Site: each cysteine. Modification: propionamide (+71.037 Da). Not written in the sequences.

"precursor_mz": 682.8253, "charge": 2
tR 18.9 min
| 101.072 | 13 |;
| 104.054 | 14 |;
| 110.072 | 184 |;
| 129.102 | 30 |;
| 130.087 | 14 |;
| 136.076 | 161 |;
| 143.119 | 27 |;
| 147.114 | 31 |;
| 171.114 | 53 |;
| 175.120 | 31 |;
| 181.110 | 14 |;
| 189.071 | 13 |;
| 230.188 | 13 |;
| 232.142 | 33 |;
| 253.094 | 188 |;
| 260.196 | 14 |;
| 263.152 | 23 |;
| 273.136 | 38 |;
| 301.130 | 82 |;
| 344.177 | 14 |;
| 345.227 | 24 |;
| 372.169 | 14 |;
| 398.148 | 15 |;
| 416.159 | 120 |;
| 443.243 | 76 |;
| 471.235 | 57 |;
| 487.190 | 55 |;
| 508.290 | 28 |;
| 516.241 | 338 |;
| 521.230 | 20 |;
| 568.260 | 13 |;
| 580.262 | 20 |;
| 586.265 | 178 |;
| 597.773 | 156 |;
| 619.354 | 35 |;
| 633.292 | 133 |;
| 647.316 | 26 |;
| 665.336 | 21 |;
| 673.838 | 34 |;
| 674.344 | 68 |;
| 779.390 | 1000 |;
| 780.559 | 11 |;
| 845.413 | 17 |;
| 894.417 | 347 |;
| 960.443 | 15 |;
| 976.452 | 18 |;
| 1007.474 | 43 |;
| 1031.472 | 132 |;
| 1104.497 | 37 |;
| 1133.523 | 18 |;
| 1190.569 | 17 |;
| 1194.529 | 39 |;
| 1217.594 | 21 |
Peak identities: 779.39 [y6]; 894.42 [y7]; 516.24 [y8^2]; 253.09 [internal HD]; 110.07 [immonium H]; 586.27 [b5]; 136.08 [immonium Y]; 597.77 [y9^2]; 633.29 [y10^2]; 1031.47 [y8]; 416.16 [internal YHD]; 301.13 [internal YH]; 443.24 [a4]; 471.24 [b4]; 171.11 [b2]; 273.14 [internal YH-CO]; 232.14 [y2]; 175.12 [y1]; 508.29 [y4]; 143.12 [a2]; 345.23 [y3]; 1133.52 [b9]; 372.17 [internal AYH]
Proposed sequence: VAYHDPCYLGR
Certainty: near certain, 99%
Modified residues: only the fixed ones; Molecular formula: C61H89N17O17S; Monoisotopic mass: 1363.6343 Da; Precursor error: +1.3 ppm; Bond coverage: 9 of 10; Precursor neutral mass: 1363.636 Da; Order not shown by the fragments: P6-C7

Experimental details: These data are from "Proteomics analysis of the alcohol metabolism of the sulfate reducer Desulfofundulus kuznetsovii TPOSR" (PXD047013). The sample material stems from Desulfofundulus sp. TPOSR. Conditions of this sample: strain: TPOSR (DSM 110707); genome: GCF_011393055.1; material: cells; treatment: lactate (20 mM) as electron donor; time: mid-exponential phase. Proteolysis: trypsin. MS2 spectra: HCD, acquired on Orbitrap Exploris 480.